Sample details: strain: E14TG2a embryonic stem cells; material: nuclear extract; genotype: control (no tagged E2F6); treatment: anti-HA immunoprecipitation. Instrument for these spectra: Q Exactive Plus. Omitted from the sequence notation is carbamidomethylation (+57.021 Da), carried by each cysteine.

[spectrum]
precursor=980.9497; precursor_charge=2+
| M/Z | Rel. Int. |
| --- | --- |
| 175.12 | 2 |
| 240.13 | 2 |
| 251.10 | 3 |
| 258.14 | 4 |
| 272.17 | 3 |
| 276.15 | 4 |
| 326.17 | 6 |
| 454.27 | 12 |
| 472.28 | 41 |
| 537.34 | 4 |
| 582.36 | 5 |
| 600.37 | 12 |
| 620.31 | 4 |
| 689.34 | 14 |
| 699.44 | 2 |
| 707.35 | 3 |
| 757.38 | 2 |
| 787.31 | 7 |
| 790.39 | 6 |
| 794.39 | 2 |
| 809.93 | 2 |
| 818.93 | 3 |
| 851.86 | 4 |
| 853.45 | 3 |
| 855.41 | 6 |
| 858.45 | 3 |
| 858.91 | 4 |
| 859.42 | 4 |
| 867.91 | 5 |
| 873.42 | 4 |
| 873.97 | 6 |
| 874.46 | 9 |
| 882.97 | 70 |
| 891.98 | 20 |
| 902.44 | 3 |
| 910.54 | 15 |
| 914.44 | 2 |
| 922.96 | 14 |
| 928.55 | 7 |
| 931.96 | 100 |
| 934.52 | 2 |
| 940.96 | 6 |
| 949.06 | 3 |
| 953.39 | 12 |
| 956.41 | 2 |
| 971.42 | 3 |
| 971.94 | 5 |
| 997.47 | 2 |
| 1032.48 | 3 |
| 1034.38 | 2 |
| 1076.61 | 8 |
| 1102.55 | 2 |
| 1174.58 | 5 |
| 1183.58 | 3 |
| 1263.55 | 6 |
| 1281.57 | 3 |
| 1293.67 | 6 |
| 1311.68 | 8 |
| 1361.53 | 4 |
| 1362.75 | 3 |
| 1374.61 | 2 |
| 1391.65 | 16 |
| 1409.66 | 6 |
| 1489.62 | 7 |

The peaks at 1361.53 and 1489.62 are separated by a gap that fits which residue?
A difference of 128.09 is observed; it matches lysine (K), residue mass 128.09.

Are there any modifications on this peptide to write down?
Yes, namely phosphorylation on S6 and phosphorylation on S8.

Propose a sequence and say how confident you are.
SYVNRS[Phospho]PS[Phospho]PNVKPVEK
Reliability: 99%

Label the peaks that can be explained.
276.15 y2, 472.28 y4, 600.37 y5, 699.44 y6, 910.54 y8, 1174.58 y10, 251.10 b2, 620.31 b5, 787.31 b6, 1361.53 b11, 1489.62 b12, 258.14 y2-H2O, 454.27 y4-H2O, 582.36 y5-H2O, 1076.61 y10-H3PO4, 757.38 y13-H3PO4++, 689.34 b6-H3PO4, 953.39 b8-H3PO4, 1263.55 b11-H3PO4, 1391.65 b12-H3PO4, 794.39 b14-H3PO4++, 858.91 b15-H3PO4++, 931.96 precursor-H3PO4++, 971.94 precursor-H2O++, 326.17 int. PVE, 859.42 b15-H3PO4++ isotope

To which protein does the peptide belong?
BCLAF1 and THRAP3 family member 3 (Bclaf3, A2AG58), residues 73 to 88.

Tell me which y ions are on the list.
y2, y4, y5, y6, y8 and y10.

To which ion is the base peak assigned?
The signal at m/z 931.96 is annotated precursor-H3PO4++: the whole peptide after loss of phosphoric acid.